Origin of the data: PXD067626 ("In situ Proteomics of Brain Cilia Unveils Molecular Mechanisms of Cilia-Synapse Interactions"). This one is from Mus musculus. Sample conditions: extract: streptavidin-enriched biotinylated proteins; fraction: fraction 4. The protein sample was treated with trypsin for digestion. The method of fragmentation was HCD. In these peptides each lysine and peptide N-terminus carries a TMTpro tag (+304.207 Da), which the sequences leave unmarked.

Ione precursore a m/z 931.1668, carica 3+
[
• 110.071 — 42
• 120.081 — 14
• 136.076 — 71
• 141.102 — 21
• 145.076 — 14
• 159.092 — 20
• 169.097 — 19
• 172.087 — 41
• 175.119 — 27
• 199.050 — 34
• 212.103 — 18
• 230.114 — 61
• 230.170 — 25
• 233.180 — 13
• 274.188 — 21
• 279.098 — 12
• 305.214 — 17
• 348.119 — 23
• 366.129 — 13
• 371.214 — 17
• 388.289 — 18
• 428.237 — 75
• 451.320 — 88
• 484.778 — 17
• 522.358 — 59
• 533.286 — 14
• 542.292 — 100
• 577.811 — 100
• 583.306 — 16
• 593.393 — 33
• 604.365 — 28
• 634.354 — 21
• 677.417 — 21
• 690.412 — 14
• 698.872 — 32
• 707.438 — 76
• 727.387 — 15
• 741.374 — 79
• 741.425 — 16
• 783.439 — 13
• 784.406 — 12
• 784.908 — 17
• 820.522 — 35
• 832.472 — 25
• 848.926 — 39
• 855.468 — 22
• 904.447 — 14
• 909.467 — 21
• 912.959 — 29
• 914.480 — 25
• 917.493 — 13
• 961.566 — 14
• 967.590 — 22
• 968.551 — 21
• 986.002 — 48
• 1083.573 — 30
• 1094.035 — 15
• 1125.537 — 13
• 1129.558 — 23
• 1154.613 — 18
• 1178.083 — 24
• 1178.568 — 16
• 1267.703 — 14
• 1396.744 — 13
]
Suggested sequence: LGEHNIDALEGNEQFINAAK (0.75)
Measured neutral mass: 2790.479 Da
Identified fragments: 542.292 = b7^2, 577.811 = b8^2, 451.320 = y1, 707.438 = y4, 428.237 = b5^2, 522.358 = y2, 110.071 = imm. H, 848.926 = b13^2, 820.522 = y5, 593.393 = y3, 698.872 = b10^2, 1083.573 = b7, 912.959 = b14^2, 604.365 = b3, 967.590 = y6, 855.468 = b5, 968.551 = b6, 634.354 = b9^2, 1154.613 = b8, 305.214 = intact tag, 784.908 = b12^2 isotope, 484.778 = b6^2, 371.214 = b4^2, 741.425 = b4, 727.387 = b11^2, 120.081 = imm. F, 690.412 = y4-NH3, 533.286 = b7-H2O^2, 1267.703 = b9, 904.447 = b14-NH3^2, 1396.744 = b10, 784.406 = b12^2